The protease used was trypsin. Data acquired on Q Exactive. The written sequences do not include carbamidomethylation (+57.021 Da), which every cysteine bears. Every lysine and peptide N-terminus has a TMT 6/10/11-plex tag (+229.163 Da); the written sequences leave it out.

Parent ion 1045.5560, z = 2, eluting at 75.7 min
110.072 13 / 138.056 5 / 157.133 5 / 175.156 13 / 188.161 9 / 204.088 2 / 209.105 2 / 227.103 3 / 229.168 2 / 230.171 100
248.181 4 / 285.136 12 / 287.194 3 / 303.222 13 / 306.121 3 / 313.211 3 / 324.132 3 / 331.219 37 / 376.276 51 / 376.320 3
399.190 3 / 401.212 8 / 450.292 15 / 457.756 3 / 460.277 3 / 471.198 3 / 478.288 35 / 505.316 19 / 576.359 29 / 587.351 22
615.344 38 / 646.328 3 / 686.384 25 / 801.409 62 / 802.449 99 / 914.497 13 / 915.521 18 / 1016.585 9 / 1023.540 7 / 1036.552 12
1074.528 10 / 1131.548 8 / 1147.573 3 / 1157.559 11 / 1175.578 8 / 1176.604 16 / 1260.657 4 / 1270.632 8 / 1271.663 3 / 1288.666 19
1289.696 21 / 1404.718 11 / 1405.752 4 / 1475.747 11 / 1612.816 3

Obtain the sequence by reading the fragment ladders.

Converting the precursor at m/z 1045.5560 (2+) to neutral mass gives 2089.097 Da.

The y series is read from the C-terminus and starts from water plus a proton (19.018):
y1 376.276: +357.258 = K(+229.16)
y2 505.316: +129.040 = E
y3 576.359: +71.043 = A
y5 802.449: +226.090 = perhaps E + P (order unknown)
y6 915.521: +113.072 = L/I
y7 1016.585: +101.064 = T
y8 1176.604: +160.019 = C(+57.02)
y9 1289.696: +113.092 = L/I
y10 1404.718: +115.022 = D
y11 1475.747: +71.029 = A
y12 1612.816: +137.069 = H
MH+ minus the last y ion: 477.29 = perhaps F + T, after taking off the terminal +229.16 (order unknown)

Stepping through the b ions from the N-terminus, beginning from a proton (1.007):
b1 331.219: +330.212 = T with the terminal +229.16
b2 478.288: +147.069 = F
b3 615.344: +137.056 = H
b4 686.384: +71.040 = A
b5 801.409: +115.025 = D
b6 914.497: +113.088 = L/I
b7 1074.528: +160.031 = C(+57.02)
b8 1175.578: +101.050 = T
b9 1288.666: +113.088 = L/I

These singly charged ions give only part of the sequence: TFHADLCTL<226.090>AEK. L stands for leucine or isoleucine, which have the same mass.

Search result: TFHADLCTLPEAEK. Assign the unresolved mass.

PE accounts for the 226.090 gap (calc. 226.095).
Calculated mass 2089.092 Da; observed 2089.097 Da.

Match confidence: very high, 99%
Annotated peaks: 110.072: Imm-H; 209.105: internal-HA; 227.103: internal-PE; 230.171: whole tag; 285.136: internal-FH; 303.222: a1; 324.132: internal-HAD; 331.219: b1; 376.276: y1; 450.292: a2; 460.277: b2-H2O; 471.198: internal-FHAD; 478.288: b2; 505.316: y2; 576.359: y3; 587.351: a3; 615.344: b3; 686.384: b4; 801.409: b5; 802.449: y5; 914.497: b6; 915.521: y6; 1016.585: y7; 1036.552: p-H2O^2; 1074.528: b7; 1147.573: a8; 1157.559: b8-H2O; 1175.578: b8; 1176.604: y8; 1260.657: a9; 1270.632: b9-H2O; 1271.663: y9-H2O; 1288.666: b9; 1289.696: y9; 1404.718: y10; 1475.747: y11; 1612.816: y12